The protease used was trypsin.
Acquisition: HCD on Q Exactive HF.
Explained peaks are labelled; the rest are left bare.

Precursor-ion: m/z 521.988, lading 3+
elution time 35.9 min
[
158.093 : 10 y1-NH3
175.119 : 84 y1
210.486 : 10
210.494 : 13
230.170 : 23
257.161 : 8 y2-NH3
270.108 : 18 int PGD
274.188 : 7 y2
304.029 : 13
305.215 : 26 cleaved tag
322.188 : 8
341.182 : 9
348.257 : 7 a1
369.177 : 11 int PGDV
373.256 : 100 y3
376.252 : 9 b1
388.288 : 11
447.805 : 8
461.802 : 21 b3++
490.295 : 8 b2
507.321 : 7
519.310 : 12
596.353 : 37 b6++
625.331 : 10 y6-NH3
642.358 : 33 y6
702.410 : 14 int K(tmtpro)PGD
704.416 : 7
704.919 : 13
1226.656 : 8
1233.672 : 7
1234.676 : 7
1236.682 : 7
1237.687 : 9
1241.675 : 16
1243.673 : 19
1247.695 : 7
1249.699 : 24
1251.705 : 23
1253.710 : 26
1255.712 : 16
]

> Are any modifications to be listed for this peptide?
The answer is yes: a TMTpro tag on the N-terminus and a TMTpro tag on K3.

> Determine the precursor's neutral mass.
Evaluating 3 × (m/z − 1.00728) gives 1562.942 Da.

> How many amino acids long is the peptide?
Peptide length = 9 residues.

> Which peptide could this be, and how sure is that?
1. (tmtpro)-ANK(tmtpro)PGDVVR	0.99

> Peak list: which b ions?
b1, b2, b3 and b6.